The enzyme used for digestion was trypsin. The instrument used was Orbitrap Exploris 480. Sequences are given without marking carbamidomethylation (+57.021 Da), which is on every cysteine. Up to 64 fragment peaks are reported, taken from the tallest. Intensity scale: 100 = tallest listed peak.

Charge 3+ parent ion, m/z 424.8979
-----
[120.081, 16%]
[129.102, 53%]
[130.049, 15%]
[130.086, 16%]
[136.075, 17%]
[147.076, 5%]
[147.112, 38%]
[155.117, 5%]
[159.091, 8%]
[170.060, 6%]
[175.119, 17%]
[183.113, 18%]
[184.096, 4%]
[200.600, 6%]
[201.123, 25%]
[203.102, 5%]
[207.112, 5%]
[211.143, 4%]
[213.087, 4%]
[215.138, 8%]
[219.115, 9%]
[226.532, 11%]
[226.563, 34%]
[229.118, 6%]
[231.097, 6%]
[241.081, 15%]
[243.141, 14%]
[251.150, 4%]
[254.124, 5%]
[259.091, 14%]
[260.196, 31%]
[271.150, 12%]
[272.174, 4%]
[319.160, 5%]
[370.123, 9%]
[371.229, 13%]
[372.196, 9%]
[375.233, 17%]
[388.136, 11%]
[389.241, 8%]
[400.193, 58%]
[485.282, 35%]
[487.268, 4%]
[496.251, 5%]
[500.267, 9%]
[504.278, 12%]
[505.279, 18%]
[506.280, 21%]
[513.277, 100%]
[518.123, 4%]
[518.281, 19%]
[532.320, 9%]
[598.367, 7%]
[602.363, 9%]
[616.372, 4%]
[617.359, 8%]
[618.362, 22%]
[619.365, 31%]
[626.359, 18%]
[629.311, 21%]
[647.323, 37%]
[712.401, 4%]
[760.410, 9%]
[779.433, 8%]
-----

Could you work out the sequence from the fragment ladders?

Neutral precursor mass: 1271.672 Da, from m/z 424.8979 at charge 3+.

y ions: C-terminus first, starting mass water plus a proton (19.018):
y1 147.112: +128.094 = K
y2 260.196: +113.084 = L/I
y3 389.241: +129.045 = E
y4 518.281: +129.040 = E
y5 647.323: +129.042 = E
y6 760.410: +113.087 = L/I
MH+ minus the last y ion: 512.27 = an unread stretch

The b series is read from the N-terminus and starts from a proton (1.007):
b2 271.150: +270.143 = maybe N + R; order not shown
b3 400.193: +129.043 = E
b4 513.277: +113.084 = L/I
b5 626.359: +113.082 = L/I

Result: <gap 270.143>ELLEEELK, incomplete where a mass is shown. L = Leu or Ile.

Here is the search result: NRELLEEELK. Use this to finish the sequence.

270.143: NR, 270.144 by calculation
The whole peptide comes to 1271.672 Da, against 1271.672 measured.

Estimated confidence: 99%
Annotated peaks: 147.112 [y1]; 260.196 [y2]; 389.241 [y3]; 518.281 [y4]; 647.323 [y5]; 760.410 [y6]; 271.150 [b2]; 400.193 [b3]; 200.600 [b3++]; 513.277 [b4]; 626.359 [b5]; 129.102 [y1-H2O]; 130.086 [y1-NH3]; 371.229 [y3-H2O]; 500.267 [y4-H2O]; 629.311 [y5-H2O]; 254.124 [b2-NH3]; 496.251 [b4-NH3]; 372.196 [a3]; 485.282 [a4]; 598.367 [a5]; 231.097 [internal-EE-CO]; 241.081 [internal-EE-H2O]; 259.091 [internal-EE]; 370.123 [internal-EEE-H2O]; 388.136 [internal-EEE]